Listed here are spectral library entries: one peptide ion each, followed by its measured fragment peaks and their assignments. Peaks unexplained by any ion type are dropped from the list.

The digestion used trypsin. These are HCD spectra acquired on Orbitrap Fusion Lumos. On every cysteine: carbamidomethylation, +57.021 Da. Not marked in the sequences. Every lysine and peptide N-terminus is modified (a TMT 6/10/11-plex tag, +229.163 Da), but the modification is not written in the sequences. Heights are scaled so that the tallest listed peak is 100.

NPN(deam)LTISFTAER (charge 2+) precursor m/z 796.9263
120.081/18.8 [F immonium]
175.118/37.0 [y1]
213.086/15.6 [int PN(deam)]
230.169/100.0 [whole tag]
316.217/29.0 [a1]
326.170/10.1 [int PN(deam)L]
344.212/82.2 [b1]
427.218/9.5 [int PN(deam)LT]
441.264/9.0 [b2]
556.291/50.0 [b3]
669.376/19.9 [b4]
710.343/17.8 [y6]
752.412/14.6 [b5-H2O]
770.423/38.5 [b5]
788.419/11.1 [precursor-NH3++]
823.426/16.5 [y7]
883.502/16.6 [b6]
924.477/15.2 [y8]
952.529/15.9 [b7-H2O]
970.540/19.4 [b7]
1037.560/68.0 [y9]
1152.584/9.1 [y10]
1232.622/7.4 [y11-NH3]
1249.638/49.0 [y11]
Conf.: 0.99

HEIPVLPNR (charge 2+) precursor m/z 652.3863
169.133/8.8 [int PV-CO]
175.118/21.0 [y1]
197.128/11.7 [int PV]
212.102/11.6 [int PN]
230.169/68.9 [whole tag]
272.134/15.3 [y2-NH3]
310.212/11.0 [int IPV]
339.233/17.0 [a1]
367.228/38.5 [b1]
369.187/49.2 [y3-NH3]
386.213/24.4 [y3]
468.276/17.6 [a2]
482.271/10.9 [y4-NH3]
496.270/100.0 [b2]
499.298/9.8 [y4]
581.360/14.6 [a3]
609.354/80.3 [b3]
678.391/13.3 [y6-NH3]
695.418/80.5 [y6]
706.408/14.1 [b4]
777.481/9.8 [a5]
805.476/33.2 [b5]
808.503/48.7 [y7]
890.565/6.0 [a6]
918.560/14.4 [b6]
937.545/37.5 [y8]
Conf.: 0.99

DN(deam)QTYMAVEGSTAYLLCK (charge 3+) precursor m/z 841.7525
104.053/11.9 [M immonium]
136.075/32.0 [Y immonium]
230.169/17.8 [whole tag]
246.123/7.1 [int LC-CO]
274.118/14.3 [int LC]
376.275/28.6 [y1]
460.222/13.8 [b2]
536.305/82.2 [y2]
588.281/11.5 [b3]
649.389/75.7 [y3]
661.332/5.7 [a4]
671.318/26.4 [b4-H2O]
689.329/44.9 [b4]
762.473/38.6 [y4]
824.395/21.8 [a5]
834.380/8.5 [b5-H2O]
852.392/100.0 [b5]
925.536/44.5 [y5]
955.436/8.4 [a6]
983.432/69.9 [b6]
996.573/20.2 [y6]
1054.469/93.2 [b7]
1153.537/27.0 [b8]
Conf.: 0.95